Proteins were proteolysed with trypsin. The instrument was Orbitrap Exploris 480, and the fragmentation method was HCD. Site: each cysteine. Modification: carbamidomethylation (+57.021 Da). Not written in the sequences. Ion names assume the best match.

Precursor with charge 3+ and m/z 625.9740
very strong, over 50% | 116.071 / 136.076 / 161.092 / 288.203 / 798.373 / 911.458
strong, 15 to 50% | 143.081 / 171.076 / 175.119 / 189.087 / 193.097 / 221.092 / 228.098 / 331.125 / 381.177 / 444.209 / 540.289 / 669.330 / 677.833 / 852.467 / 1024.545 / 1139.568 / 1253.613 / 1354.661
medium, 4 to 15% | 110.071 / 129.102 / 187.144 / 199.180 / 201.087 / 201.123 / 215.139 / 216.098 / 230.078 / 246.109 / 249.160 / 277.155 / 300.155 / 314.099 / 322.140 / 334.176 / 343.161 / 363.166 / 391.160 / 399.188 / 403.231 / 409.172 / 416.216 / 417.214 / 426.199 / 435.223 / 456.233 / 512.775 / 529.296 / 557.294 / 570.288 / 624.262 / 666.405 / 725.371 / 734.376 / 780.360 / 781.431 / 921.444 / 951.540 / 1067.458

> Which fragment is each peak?
175.119 = y1 +R | 288.203 = y2 +I | 403.231 = y3 +D | 540.289 = y4 +H | 669.330 = y5 +E | 798.373 = y6 +E | 911.458 = y7 +I | 456.233 = y7++ | 1024.545 = y8 +I | 512.775 = y8++ | 1139.568 = y9 +D | 570.288 = y9++ | 1253.613 = y10 +N | 1354.661 = y11 +T | 677.833 = y11++ | 734.376 = y12++ +L | 189.087 = b2 +ST | 246.109 = b3 +G | 409.172 = b4 +Y | 780.360 = y6-H2O | 725.371 = y12-H2O++ | 171.076 = b2-H2O | 228.098 = b3-H2O | 391.160 = b4-H2O | 161.092 = a2 | 381.177 = a4 | 187.144 = int LT-CO | 193.097 = int GY-CO | 215.139 = int LT | 216.098 = int TN | 221.092 = int GY | 230.078 = int ND | 249.160 = int YL-CO | 277.155 = int YL | 322.140 = int TGY | 331.125 = int TND | 334.176 = int GYL | 343.161 = int NDI | 435.223 = int TGYL | 444.209 = int LTND | 110.071 = imm(H) | 136.076 = imm(Y)

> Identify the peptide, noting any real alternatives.
STGYLTNDIIEEHDIR
Reliability: 0.99